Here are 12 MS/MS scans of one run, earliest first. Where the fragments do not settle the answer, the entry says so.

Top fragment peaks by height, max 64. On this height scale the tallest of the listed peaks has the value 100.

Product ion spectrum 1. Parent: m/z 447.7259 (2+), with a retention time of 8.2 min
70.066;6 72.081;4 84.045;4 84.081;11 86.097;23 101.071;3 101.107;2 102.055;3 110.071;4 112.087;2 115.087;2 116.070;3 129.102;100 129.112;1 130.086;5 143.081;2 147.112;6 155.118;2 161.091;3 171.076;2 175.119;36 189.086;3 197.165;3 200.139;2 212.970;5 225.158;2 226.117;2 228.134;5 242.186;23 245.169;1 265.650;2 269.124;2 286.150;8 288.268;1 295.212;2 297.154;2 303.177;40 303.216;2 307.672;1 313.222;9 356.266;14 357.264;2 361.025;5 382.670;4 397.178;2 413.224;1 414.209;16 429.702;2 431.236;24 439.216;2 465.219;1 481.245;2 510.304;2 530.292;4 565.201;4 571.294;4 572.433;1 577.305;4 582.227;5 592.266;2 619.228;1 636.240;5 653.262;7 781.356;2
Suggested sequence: LKAC(triox)QQR - 90%
Modified residues: trioxidation on C4
Theoretical neutral mass: 893.4389 Da
Matched intensity: 53%
Marked peaks: 84.05 = Imm-Q-NH3, 84.08 = Imm-K-NH3, 86.10 = Imm-L/I, 101.07 = Imm-Q, 101.11 = Imm-K, 112.09 = Imm-R-NH3, 129.11 = Imm-R, 175.12 = y1, 200.14 = int. KA, 225.16 = b2-NH3, 242.19 = b2, 286.15 = y2-NH3, 295.21 = b3-H2O, 303.18 = y2, 313.22 = b3, 382.67 = y6-NH3 2+, 413.22 = y3-H2O, 414.21 = y3-NH3, 431.24 = y3, 439.22 = prec-NH3 2+, 565.20 = y4-NH3, 582.23 = y4, 592.27 = b5, 636.24 = y5-NH3, 653.26 = y5, 781.36 = y6

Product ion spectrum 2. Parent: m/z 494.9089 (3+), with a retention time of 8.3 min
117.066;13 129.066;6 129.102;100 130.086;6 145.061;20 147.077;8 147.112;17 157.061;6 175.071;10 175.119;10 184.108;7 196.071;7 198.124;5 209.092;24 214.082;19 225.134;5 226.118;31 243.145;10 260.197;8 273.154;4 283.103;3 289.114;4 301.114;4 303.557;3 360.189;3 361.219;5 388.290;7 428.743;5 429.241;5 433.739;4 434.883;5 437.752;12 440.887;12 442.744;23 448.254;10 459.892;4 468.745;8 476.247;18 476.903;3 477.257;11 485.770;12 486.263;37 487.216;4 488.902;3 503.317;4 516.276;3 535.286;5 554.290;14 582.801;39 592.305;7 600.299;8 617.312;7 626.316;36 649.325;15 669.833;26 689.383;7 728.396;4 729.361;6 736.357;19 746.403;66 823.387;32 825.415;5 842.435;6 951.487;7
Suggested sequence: GSSSGGVKSSGGSS(fo)SVK - 30%; alternatively GSSSGGVKSSGGSSS(fo)VK - 30%; alternatively GSSSGGVKSSGGS(fo)SSVK - 30%
The peaks do not settle the modification site.
Marked peaks (first sequence): 117.07 = a2, 129.10 = y1-H2O, 130.09 = y1-NH3, 145.06 = b2, 147.11 = y1, 214.08 = b3-H2O, 289.11 = int. SSGG, 301.11 = b4-H2O, 360.19 = int. KSSG, 476.25 = y10 2+, 488.90 = prec-H2O 3+, 535.29 = y5, 554.29 = y12 2+, 582.80 = y13 2+, 592.31 = y6, 617.31 = y14-H2O 2+, 626.32 = y14 2+, 649.33 = y7, 669.83 = y15 2+, 729.36 = b9-H2O, 736.36 = y8, 823.39 = y9, 951.49 = y10

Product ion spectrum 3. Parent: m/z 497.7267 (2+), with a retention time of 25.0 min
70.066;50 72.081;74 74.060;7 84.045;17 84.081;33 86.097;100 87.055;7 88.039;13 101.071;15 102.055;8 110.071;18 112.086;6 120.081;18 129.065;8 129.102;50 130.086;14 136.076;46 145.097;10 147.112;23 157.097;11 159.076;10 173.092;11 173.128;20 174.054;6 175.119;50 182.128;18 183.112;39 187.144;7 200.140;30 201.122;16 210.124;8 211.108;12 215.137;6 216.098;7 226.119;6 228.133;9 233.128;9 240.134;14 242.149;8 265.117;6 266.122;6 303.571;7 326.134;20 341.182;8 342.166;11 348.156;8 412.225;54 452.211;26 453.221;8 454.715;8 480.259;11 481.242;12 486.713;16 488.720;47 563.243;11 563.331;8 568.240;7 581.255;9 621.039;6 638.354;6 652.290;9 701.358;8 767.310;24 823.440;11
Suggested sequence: QVDAESW(diox)K - 90%
Modified residues: dioxidation on W7
Theoretical neutral mass: 993.4403 Da
Matched intensity: 40%
Marked peaks: 72.08 = Imm-V, 84.05 = Imm-E-H2O, 84.08 = Imm-K-NH3, 88.04 = Imm-D, 101.07 = a1, 102.06 = Imm-E, 129.10 = y1-H2O, 130.09 = y1-NH3, 147.11 = y1, 200.14 = a2, 210.12 = b2-H2O, 211.11 = b2-NH3, 228.13 = b2, 326.13 = b3-NH3, 348.16 = y2-NH3, 452.21 = y3, 488.72 = prec-H2O 2+, 563.24 = y4-H2O, 581.26 = y4, 652.29 = y5, 767.31 = y6

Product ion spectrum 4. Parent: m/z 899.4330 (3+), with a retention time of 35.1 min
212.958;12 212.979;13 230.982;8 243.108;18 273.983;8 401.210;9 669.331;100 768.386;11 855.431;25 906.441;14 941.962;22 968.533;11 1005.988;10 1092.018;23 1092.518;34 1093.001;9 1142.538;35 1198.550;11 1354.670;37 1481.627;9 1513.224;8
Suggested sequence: GINQTGDQASQNKPSSDLSVPGNPER - 90%
Modified residues: none
Theoretical neutral mass: 2695.2798 Da
Matched intensity: 82%
Marked peaks: 243.11 = int. NQ, 401.21 = y3, 669.33 = y6, 768.39 = y7, 855.43 = y8, 906.44 = y17 2+, 941.96 = y18 2+, 968.53 = y9, 1005.99 = y19 2+, 1092.02 = y21 2+, 1092.52 = y21 2+ 13C, 1142.54 = y22 2+, 1354.67 = y13

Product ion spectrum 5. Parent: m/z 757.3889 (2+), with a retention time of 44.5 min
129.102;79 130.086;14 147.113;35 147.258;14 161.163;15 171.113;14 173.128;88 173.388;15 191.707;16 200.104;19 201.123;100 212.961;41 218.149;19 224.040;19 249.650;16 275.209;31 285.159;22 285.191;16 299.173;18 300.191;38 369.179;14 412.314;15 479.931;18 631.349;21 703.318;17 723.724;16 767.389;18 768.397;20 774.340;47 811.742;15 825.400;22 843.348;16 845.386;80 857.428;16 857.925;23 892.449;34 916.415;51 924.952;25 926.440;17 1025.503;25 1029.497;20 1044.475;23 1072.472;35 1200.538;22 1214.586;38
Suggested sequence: SLVANLAAANC(triox)YKK - 85%
Modified residues: trioxidation on C11
Theoretical neutral mass: 1512.7606 Da
Matched intensity: 52%
Marked peaks: 129.10 = y1-H2O, 130.09 = y1-NH3, 147.11 = y1, 171.11 = int. VA, 173.13 = a2, 201.12 = b2, 275.21 = y2, 299.17 = int. ANL, 300.19 = b3, 703.32 = y5, 774.34 = y6, 845.39 = y7, 916.42 = y8, 1029.50 = y9, 1214.59 = y11

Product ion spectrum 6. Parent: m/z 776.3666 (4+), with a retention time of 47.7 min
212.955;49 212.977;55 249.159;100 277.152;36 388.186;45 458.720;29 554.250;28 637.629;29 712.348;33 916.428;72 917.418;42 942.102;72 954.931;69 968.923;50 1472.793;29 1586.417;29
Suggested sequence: YLPPQTVDHIPQEHEGDLDPQTNDVDK via the M+2 peak - 55%; alternatively YLPPQ(deam)TVDHIPQEHEGDLDPQTNDVDK via the M+1 peak - 5%
The extra dalton could be deamidation or an isotope peak.
Marked peaks (first sequence): 249.16 = a2, 277.15 = b2, 458.72 = y8 2+, 916.43 = y8, 942.10 = y25 3+, 968.92 = y17 2+

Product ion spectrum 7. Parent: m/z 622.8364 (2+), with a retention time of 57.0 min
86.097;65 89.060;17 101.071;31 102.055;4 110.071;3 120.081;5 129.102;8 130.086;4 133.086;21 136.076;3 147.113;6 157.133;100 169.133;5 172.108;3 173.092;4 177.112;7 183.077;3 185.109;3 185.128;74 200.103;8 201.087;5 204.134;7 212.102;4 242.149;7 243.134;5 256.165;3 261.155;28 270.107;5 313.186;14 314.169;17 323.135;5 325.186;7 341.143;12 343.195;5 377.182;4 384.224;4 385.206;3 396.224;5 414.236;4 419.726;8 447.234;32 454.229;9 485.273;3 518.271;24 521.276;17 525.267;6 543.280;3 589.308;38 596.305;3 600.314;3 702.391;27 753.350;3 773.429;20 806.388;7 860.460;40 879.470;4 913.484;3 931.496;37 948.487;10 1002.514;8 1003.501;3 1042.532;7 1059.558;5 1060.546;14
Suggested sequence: ALQ(deam)ASALAAWGGK - 99%
Modified residues: deamidation on Q3
Theoretical neutral mass: 1243.6561 Da
Matched intensity: 70%
Marked peaks: 86.10 = Imm-L/I, 129.10 = y1-H2O, 130.09 = y1-NH3, 147.11 = y1, 157.13 = a2, 173.09 = int. Q(deam)A-CO, 185.13 = b2, 201.09 = int. Q(deam)A, 204.13 = y2, 243.13 = int. LQ(deam), 256.17 = int. ALA, 261.16 = y3, 314.17 = b3, 343.20 = int. ASAL, 385.21 = b4, 447.23 = y4, 454.23 = b5-H2O, 518.27 = y5, 525.27 = b6-H2O, 543.28 = b6, 589.31 = y6, 702.39 = y7, 773.43 = y8, 860.46 = y9, 913.48 = y10-H2O, 931.50 = y10, 1042.53 = y11-H2O, 1060.55 = y11

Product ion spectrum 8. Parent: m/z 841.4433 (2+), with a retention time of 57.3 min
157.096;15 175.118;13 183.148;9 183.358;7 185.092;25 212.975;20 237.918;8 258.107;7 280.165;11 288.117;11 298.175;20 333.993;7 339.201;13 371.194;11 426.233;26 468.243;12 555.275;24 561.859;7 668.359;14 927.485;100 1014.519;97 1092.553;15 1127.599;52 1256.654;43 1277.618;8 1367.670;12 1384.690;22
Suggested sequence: SPLQELSPAQE(me)EALR - 40%; alternatively SPLQELSPAQEE(me)ALR - 40%
The peaks do not settle the modification site.
Marked peaks (first sequence): 157.10 = a2, 175.12 = y1, 185.09 = b2, 258.11 = int. QE, 280.17 = b3-H2O, 298.18 = b3, 339.20 = int. PLQ, 371.19 = int. LQE, 426.23 = b4, 468.24 = int. PLQE, 555.28 = b5, 668.36 = b6, 927.49 = y8, 1014.52 = y9, 1127.60 = y10, 1256.65 = y11, 1367.67 = y12-NH3, 1384.69 = y12

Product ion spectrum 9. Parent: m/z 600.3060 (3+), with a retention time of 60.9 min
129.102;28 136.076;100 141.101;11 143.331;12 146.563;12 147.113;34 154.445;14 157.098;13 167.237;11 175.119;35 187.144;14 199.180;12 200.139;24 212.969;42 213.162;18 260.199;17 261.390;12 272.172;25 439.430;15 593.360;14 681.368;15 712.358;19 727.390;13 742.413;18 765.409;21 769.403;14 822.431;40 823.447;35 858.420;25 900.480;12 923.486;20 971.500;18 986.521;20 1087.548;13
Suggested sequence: VNQELAGYTGGDVSFLK via the M+1 peak - 90%
Modified residues: none
Theoretical neutral mass: 1796.8945 Da
Matched intensity: 39%
Marked peaks: 129.10 = y1-H2O, 136.08 = Imm-Y, 147.11 = y1, 260.20 = y2, 593.36 = y5, 712.36 = b7, 765.41 = y7, 822.43 = y8, 923.49 = y9

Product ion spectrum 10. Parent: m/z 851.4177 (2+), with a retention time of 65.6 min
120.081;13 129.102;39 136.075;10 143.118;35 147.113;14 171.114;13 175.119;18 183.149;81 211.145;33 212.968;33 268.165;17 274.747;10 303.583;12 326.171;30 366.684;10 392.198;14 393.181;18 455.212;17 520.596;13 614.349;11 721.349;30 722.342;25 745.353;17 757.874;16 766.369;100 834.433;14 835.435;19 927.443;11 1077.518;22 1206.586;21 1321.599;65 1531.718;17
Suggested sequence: GLPIDENQLSLEMN(deam)K - 65%; alternatively GLPIDEN(deam)QLSLEMNK - 20%; alternatively GLPIDENQ(deam)LSLEMNK - 10%
The peaks do not settle the modification site.
Marked peaks (first sequence): 129.10 = y1-H2O, 143.12 = a2, 147.11 = y1, 171.11 = b2, 183.15 = int. LP-CO, 211.15 = int. LP, 268.17 = b3, 326.17 = int. PID, 393.18 = y3, 455.21 = int. PIDE, 721.35 = b7-H2O, 722.34 = y6, 766.37 = y13 2+, 835.44 = y7, 1077.52 = y9, 1206.59 = y10, 1321.60 = y11, 1531.72 = y13

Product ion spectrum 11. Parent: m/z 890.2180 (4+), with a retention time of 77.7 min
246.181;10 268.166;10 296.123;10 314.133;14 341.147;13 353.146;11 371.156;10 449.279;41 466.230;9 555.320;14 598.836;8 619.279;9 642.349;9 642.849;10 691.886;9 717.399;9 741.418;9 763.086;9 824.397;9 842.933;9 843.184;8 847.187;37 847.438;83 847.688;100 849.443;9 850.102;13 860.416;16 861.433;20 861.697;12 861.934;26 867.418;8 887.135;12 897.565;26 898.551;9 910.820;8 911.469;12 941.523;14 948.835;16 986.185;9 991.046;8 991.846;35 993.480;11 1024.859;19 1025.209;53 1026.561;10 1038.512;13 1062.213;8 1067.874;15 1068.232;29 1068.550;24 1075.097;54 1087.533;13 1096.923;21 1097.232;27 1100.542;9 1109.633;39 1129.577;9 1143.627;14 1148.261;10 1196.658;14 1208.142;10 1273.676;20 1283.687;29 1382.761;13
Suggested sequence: IGPSEVENALMEHPAVVETAVVSSPDPIRGEVVK via the M+2 peak - 95%
Modified residues: none
Theoretical neutral mass: 3554.8290 Da
Matched intensity: 66%
Marked peaks: 246.18 = y2, 268.17 = b3, 296.12 = int. PSE-H2O, 314.13 = int. PSE, 371.16 = int. GPSE, 449.28 = y8 2+, 466.23 = b5-H2O, 555.32 = y10 2+, 598.84 = y11 2+, 642.35 = y12 2+, 642.85 = y12 2+ 13C, 691.89 = y13 2+, 741.42 = y14 2+, 847.19 = y32 4+, 847.44 = y32 4+ 13C, 847.69 = y32 4+ 13C2, 849.44 = y24 3+, 887.14 = y25 3+, 897.57 = y8, 910.82 = y26 3+, 941.52 = y18 2+, 948.84 = y27 3+, 991.05 = y19 2+, 991.85 = y28 3+, 993.48 = b10-NH3, 1024.86 = y29 3+, 1026.56 = y20 2+, 1067.87 = y30 3+, 1075.10 = y21 2+, 1087.53 = b21 2+, 1109.63 = y10, 1143.63 = y22 2+, 1148.26 = y33 3+, 1196.66 = y11, 1208.14 = y23 2+, 1273.68 = y24 2+, 1283.69 = y12, 1382.76 = y13

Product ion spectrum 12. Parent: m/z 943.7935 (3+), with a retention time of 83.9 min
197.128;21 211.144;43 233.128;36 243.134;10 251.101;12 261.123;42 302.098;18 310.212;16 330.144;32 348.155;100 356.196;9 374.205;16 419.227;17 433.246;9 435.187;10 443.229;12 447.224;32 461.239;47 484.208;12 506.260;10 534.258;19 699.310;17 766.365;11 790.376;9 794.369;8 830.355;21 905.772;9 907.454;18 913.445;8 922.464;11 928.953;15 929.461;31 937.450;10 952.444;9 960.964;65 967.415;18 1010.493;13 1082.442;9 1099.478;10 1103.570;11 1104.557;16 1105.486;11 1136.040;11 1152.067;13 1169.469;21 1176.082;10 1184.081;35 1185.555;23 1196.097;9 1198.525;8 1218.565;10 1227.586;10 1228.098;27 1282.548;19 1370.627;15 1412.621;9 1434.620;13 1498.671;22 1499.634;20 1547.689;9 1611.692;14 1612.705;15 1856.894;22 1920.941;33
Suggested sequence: LPYSPSYVPVILSELSDHMTFM(ox)ER via the M+2 peak - 95%
Modified residues: oxidation on M22
Theoretical neutral mass: 2826.3608 Da
Matched intensity: 58%
Marked peaks: 211.14 = b2, 310.21 = int. PVI, 330.14 = int. PYS-H2O, 348.16 = int. PYS, 356.20 = b3-H2O, 374.21 = b3, 433.25 = a4, 435.19 = int. YSPS, 443.23 = b4-H2O, 447.22 = int. PSYV, 461.24 = b4, 484.21 = y7 2+, 699.31 = y5, 790.38 = b7-H2O, 830.36 = y6, 907.45 = b8, 937.45 = prec-NH3 3+, 952.44 = y16-NH3 2+, 960.96 = y16 2+, 967.42 = y7, 1010.49 = y17 2+, 1082.44 = y8, 1103.57 = b10, 1152.07 = y20-CH4SO 2+, 1169.47 = y9, 1184.08 = y20 2+, 1218.57 = y21-H2O 2+, 1227.59 = y21 2+, 1282.55 = y10, 1611.69 = y13, 1612.71 = y13 13C, 1920.94 = y16

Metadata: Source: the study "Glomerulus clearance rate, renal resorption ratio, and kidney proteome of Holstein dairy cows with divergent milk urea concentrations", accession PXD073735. Organism(s): Bos taurus. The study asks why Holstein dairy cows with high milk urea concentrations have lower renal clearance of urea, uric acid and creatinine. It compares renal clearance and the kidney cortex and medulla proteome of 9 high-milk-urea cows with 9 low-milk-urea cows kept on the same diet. Sample details: strain: German Holstein; material: kidney cortex and medulla; medium: total mixed ration, 15% crude protein. The proteins were cleaved with trypsin. Mass spectrometer used: Q Exactive HF.